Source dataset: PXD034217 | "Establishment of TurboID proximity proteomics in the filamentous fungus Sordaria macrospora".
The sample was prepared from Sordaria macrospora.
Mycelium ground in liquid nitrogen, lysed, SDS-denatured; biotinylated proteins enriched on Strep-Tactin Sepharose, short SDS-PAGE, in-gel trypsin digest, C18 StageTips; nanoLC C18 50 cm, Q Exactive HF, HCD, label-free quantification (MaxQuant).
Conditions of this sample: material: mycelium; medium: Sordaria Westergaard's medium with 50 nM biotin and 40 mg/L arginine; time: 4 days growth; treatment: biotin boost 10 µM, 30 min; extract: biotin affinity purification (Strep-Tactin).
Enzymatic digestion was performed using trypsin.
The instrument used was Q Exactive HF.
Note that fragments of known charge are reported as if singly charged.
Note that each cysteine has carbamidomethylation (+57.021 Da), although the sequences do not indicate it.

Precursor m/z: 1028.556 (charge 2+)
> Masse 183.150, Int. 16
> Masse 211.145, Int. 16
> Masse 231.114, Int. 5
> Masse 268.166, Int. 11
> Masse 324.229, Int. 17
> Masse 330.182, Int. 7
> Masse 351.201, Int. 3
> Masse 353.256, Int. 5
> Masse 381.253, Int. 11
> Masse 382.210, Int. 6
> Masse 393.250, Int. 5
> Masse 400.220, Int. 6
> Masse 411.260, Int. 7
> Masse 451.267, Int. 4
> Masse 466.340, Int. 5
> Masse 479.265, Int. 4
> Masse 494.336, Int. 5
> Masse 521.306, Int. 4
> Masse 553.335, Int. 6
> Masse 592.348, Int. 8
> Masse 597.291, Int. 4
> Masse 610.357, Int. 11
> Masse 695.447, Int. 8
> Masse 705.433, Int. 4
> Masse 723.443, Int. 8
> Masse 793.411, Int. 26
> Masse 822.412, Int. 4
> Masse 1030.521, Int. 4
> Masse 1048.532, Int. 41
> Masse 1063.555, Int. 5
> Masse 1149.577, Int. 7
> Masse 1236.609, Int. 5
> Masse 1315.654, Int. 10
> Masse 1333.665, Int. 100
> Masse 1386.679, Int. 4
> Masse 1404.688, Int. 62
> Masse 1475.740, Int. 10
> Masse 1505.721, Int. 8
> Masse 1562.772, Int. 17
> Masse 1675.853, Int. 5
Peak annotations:
- int. LP-CO, 183.150
- int. LP, 211.145
- b3, 268.166
- int. LPI, 324.229
- a4, 353.256
- b4, 381.253
- int. PILS, 411.260
- a5, 466.340
- b5, 494.336
- int. PILSAA, 553.335
- y5, 597.291
- a8, 695.447
- b8-H2O, 705.433
- b8, 723.443
- y7, 793.411
- y10-H2O, 1030.521
- y10, 1048.532
- y11, 1149.577
- y12, 1236.609
- y13-H2O, 1315.654
- y13, 1333.665
- y14-H2O, 1386.679
- y14, 1404.688
- y15, 1475.740
- y16, 1562.772
- y17, 1675.853
Suggested sequence: GLPILSAAPSTPGTPVESSFK [99%]
Modified residues: none | Formula: C93H150N22O30 | Calculated mass: 2055.0888 Da | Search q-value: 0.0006 | Protein match: Biotin carboxylase (SMACR_09567, A0A8S8ZG96) | Protein positions: 1140-1160 | Protein's organism: Sordaria macrospora | Neutral mass: 2055.097 Da